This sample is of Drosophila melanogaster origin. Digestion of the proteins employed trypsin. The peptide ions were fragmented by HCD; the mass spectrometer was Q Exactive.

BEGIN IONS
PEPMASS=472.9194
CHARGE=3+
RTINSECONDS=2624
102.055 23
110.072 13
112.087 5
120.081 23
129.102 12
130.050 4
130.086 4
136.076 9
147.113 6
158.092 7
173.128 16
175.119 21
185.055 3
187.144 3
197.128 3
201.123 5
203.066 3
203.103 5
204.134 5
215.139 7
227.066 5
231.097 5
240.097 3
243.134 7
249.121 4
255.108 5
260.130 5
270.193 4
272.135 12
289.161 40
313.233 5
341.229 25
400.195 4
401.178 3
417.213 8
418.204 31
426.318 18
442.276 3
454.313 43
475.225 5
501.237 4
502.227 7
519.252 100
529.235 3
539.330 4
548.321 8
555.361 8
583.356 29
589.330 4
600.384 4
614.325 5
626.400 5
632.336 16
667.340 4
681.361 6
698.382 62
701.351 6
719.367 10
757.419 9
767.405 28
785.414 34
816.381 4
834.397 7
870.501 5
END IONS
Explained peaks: 175.119 is y1 +R; 289.161 is y2 +N; 418.204 is y3 +E; 519.252 is y4 +T; 260.130 is y4^2+; 632.336 is y5 +L; 719.367 is y6 +S; 834.397 is y7 +D; 270.193 is b2 +RL; 341.229 is b3 +A; 454.313 is b4 +L; 583.356 is b5 +E; 698.382 is b6 +D; 785.414 is b7 +S; 158.092 is y1-NH3; 272.135 is y2-NH3; 400.195 is y3-H2O; 401.178 is y3-NH3; 501.237 is y4-H2O; 502.227 is y4-NH3; 614.325 is y5-H2O; 701.351 is y6-H2O; 816.381 is y7-H2O; 681.361 is b6-NH3; 767.405 is b7-H2O; 313.233 is a3; 426.318 is a4; 555.361 is a5; 757.419 is a7; 173.128 is int. SL-CO; 185.055 is int. DS-H2O; 187.144 is int. LT-CO; 197.128 is int. LT-H2O; 201.123 is int. SL; 203.066 is int. DS; 203.103 is int. TE-CO; 215.139 is int. LT; 231.097 is int. TE; 243.134 is int. LE; 102.055 is imm(E); 112.087 is imm(R-NH3)
Candidates:
  RLALEDSLTENR (secure, 99%)
Error: -0.3 ppm
Intensity explained: 82%
Bond coverage: 10 of 11
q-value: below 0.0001
Protein match: Geminin (geminin, Q7JX41)
Organism: Drosophila melanogaster